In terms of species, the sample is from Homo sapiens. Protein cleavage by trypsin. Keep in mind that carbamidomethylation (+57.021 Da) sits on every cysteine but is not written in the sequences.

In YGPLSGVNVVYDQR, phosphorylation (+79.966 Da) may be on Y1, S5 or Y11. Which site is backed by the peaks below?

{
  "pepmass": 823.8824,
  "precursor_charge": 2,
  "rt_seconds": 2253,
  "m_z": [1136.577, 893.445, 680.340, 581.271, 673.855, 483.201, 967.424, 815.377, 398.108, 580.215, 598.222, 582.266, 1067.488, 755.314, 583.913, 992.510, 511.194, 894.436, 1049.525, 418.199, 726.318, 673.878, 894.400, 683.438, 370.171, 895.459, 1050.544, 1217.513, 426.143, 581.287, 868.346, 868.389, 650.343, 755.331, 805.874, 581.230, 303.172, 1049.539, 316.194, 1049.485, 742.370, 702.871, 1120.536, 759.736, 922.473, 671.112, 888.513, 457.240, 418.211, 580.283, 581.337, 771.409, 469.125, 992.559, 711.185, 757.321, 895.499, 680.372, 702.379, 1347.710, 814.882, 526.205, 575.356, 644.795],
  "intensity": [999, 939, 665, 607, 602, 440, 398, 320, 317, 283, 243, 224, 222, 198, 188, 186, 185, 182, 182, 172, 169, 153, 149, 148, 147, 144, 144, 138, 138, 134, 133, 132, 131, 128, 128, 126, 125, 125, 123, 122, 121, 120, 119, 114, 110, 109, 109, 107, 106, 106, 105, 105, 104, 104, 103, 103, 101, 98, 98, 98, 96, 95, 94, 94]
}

A modification at Y1 accounts for b3+ at 398.108, y12++ at 673.855 and y10+ at 1136.577, whereas one at S5 does not. When tested against y5+ at 680.340, y7+ at 893.445 and y10+ at 1136.577, the placement at Y1 holds and the placement at Y11 does not. The site is Y1, and the peptide is written Y(ph)GPLSGVNVVYDQR.

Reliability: 99%
Fragment matches: 303.172 is y2+, 398.108 is b3+, 418.199 is y3+, 483.201 is a4+, 511.194 is b4+, 580.215 is b5-H2O+, 581.271 is y4+, 598.222 is b5+, 673.855 is y12++, 680.340 is y5+, 702.379 is y13++, 814.882 is parent-H2O++, 815.377 is parent-NH3++, 868.346 is b8+, 893.445 is y7+, 967.424 is b9+, 992.510 is y8+, 1049.485 is b10-NH3+, 1049.539 is y9+, 1050.544 is y9+ M+1, 1136.577 is y10+